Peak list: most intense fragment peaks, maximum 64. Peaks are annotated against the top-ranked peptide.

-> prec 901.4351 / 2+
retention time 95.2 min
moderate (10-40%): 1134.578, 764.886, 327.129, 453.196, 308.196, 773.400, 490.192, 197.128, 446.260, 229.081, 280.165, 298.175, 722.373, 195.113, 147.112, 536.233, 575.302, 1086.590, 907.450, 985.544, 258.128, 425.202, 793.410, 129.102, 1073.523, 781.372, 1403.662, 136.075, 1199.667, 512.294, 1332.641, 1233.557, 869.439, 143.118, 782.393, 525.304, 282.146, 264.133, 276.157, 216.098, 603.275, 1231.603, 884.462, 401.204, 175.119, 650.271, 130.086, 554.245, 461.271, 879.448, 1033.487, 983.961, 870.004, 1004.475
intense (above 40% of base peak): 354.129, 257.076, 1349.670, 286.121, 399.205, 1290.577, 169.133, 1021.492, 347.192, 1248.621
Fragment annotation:
| m/z | ion |
|---|---|
| 147.112 | y1 |
| 276.157 | y2 |
| 347.192 | y3 |
| 446.260 | y4 |
| 575.302 | y5 |
| 722.373 | y6 |
| 793.410 | y7 |
| 907.450 | y8 |
| 1021.492 | y9 |
| 1134.578 | y10 |
| 1248.621 | y11 |
| 1349.670 | y12 |
| 773.400 | y14++ |
| 257.076 | b2 |
| 354.129 | b3 |
| 453.196 | b4 |
| 554.245 | b5 |
| 781.372 | b7 |
| 129.102 | y1-H2O |
| 130.086 | y1-NH3 |
| 1004.475 | y9-NH3 |
| 1231.603 | y11-NH3 |
| 1332.641 | y12-NH3 |
| 764.886 | y14-NH3++ |
| 536.233 | b5-H2O |
| 650.271 | b6-H2O |
| 229.081 | a2 |
| 425.202 | a4 |
| 169.133 | internal PV-CO |
| 197.128 | internal PV |
| 216.098 | internal TN |
| 280.165 | internal PVT-H2O |
| 298.175 | internal PVT |
| 525.304 | internal PVTNL |
First choice: (+26.02)-DDPVTNLNNAFEVAEK
Assignment confidence: good, 85%
Close rivals: something else (speculative, 15%)
PTMs: an acetaldehyde adduct on the N-terminus; Calculated monoisotopic mass: 1800.8530 Da; Precursor error: +1.5 ppm; Explained intensity: 61%; Bond coverage: 14 of 15; Protein match: Alpha-actinin-4 (Actn4, P57780); Position in protein: 219-234

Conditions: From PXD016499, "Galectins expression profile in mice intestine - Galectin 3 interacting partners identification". The biological source of the sample is Mus musculus. Recorded for this sample: strain: C57BL/6; material: jejunum enterocytes. Proteins were proteolysed with trypsin. Frag. method: HCD.